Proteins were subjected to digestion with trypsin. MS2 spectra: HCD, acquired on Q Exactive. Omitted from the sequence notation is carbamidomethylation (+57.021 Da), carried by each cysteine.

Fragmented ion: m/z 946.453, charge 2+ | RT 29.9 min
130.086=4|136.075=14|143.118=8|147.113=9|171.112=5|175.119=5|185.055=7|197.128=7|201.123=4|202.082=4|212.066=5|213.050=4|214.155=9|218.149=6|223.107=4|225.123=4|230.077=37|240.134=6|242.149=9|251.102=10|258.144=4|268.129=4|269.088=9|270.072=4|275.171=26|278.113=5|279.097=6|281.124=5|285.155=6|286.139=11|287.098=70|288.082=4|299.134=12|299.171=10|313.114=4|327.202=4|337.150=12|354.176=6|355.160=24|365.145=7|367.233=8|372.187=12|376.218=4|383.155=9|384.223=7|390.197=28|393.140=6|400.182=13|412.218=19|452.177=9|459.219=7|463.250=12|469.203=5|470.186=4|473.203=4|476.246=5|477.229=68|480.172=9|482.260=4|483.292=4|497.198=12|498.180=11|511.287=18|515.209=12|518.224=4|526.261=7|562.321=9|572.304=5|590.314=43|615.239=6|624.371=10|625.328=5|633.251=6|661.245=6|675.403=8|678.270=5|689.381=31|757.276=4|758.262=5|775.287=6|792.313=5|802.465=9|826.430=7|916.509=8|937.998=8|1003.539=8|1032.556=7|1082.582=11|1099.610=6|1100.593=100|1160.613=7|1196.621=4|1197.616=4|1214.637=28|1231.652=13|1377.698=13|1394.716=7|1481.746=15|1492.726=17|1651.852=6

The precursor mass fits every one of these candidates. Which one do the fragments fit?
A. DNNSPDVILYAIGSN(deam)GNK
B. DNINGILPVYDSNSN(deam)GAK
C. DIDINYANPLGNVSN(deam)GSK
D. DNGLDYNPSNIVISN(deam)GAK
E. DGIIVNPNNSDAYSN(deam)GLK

Answer: D

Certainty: 0.99
Fragment annotation:
y1: 147.11
y2: 218.15
y3: 275.17
y4: 390.20
y5: 477.23
y6: 590.31
y7: 689.38
y8: 802.47
y9: 916.51
y10: 1003.54
y11: 1100.59
y12: 1214.64
y13: 1377.70
y14: 1492.73
b2: 230.08
b3: 287.10
b4: 400.18
b5: 515.21
b6: 678.27
b7: 792.31
y1-17: 130.09
y2-17: 201.12
y3-17: 258.14
y4-18: 372.19
y5-18: 459.22
y6-18: 572.30
y11-18: 1082.58
y12-18: 1196.62
y12-17: 1197.62
b2-18: 212.07
b2-17: 213.05
b3-18: 269.09
b3-17: 270.07
b4-17: 383.16
b5-18: 497.20
b5-17: 498.18
b6-17: 661.25
b7-17: 775.29
a2: 202.08
internal GL-28: 143.12
internal GL: 171.11
internal DY-28: 251.10
internal YN: 278.11
internal DY: 279.10
internal NPS-18: 281.12
internal NGL: 285.16
internal GLD: 286.14
internal NPS: 299.13
internal NIV: 327.20
internal DYN: 393.14
internal PSNI: 412.22
internal PSNIV: 511.29
internal PSNIVI: 624.37
imm(Y): 136.08